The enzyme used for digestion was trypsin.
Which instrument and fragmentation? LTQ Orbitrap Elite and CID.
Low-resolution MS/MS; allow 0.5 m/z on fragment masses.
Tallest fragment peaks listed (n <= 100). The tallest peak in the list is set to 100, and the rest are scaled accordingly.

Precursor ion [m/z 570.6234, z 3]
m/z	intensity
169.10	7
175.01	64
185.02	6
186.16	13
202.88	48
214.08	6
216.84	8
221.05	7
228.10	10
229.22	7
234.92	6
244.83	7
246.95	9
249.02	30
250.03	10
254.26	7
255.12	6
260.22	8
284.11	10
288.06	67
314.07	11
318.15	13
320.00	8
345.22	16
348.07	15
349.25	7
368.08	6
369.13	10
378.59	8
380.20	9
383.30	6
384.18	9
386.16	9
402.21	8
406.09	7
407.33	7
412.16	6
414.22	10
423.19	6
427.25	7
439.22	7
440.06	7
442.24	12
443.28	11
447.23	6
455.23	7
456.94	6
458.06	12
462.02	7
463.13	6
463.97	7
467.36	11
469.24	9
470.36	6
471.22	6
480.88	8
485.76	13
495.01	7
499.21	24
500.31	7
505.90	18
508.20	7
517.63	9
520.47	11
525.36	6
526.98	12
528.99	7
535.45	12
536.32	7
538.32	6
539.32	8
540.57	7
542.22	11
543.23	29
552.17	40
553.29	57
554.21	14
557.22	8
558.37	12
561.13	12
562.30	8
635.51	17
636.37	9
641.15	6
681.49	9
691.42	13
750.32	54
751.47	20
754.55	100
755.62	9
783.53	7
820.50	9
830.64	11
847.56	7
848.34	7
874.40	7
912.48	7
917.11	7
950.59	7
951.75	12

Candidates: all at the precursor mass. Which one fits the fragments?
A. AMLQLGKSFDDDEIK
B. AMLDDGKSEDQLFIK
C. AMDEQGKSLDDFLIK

Option C, AMDEQGKSLDDFLIK.

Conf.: very high
Matched peaks: 175.01 is a(2); 185.02 is b(2)-H2O; 202.88 is b(2); 260.22 is y(2); 288.06 is b(5)++; 318.15 is b(3); 447.23 is b(4); 480.88 is b(9)++; 520.47 is y(4); 538.32 is b(10)++; 557.22 is b(5)-H2O; 635.51 is y(5); 636.37 is y(5) iso1; 750.32 is y(6); 751.47 is y(6) iso1; 754.55 is y(13)++; 950.59 is y(8)